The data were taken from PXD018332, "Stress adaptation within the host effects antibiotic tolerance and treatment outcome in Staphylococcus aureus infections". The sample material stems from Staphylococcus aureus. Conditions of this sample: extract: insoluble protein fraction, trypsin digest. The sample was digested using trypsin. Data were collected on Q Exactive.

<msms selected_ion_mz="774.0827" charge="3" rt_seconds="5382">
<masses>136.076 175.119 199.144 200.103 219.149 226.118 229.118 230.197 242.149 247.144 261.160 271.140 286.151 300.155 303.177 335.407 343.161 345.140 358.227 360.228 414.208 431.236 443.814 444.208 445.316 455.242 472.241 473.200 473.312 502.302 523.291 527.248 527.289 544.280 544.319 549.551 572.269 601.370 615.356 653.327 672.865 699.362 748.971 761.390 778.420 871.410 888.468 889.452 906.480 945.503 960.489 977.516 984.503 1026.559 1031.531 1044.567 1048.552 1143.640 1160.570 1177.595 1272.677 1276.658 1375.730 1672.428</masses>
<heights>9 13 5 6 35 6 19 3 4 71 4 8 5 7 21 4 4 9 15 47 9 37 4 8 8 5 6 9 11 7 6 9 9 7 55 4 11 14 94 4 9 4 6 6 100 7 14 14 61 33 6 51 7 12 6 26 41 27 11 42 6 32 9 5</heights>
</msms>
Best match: VFLLGATNEVVEAAQYALQQR (very high, 99%)
Calculated mass: 2319.2223 Da
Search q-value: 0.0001
Precursor neutral mass: 2319.226 Da
Order not fixed by the main ion series: V1-F2, G5-A6, T7-E9
Labelled peaks: y(1)+ at 175.119, y(2)+ at 303.177, y(3)+ at 431.236, y(4)+ at 544.319, y(5)+ at 615.356, y(6)+ at 778.420, y(7)+ at 906.480, y(8)+ at 977.516, y(9)+ at 1048.552, y(10)+ at 1177.595, y(11)+ at 1276.658, y(12)+ at 1375.730, b(2)+ at 247.144, b(3)+ at 360.228, b(4)+ at 473.312, b(6)+ at 601.370, b(9)+ at 945.503, b(10)+ at 1044.567, b(11)+ at 1143.640, b(12)+ at 1272.677, y(2)-NH3+ at 286.151, y(3)-NH3+ at 414.208, y(4)-NH3+ at 527.289, y(6)-NH3+ at 761.390, y(7)-NH3+ at 889.452, y(8)-NH3+ at 960.489, y(9)-NH3+ at 1031.531, y(10)-NH3+ at 1160.570, b(10)-H2O+ at 1026.559, a(2)+ at 219.149, a(4)+ at 445.316, int. VV at 199.144, int. AQ at 200.103, int. EV at 229.118, int. LQ at 242.149, int. FL at 261.160, int. AAQ at 271.140, int. VEA at 300.155, int. NEV at 343.161, int. TNE at 345.140, int. TNEV at 444.208, immonium Y at 136.076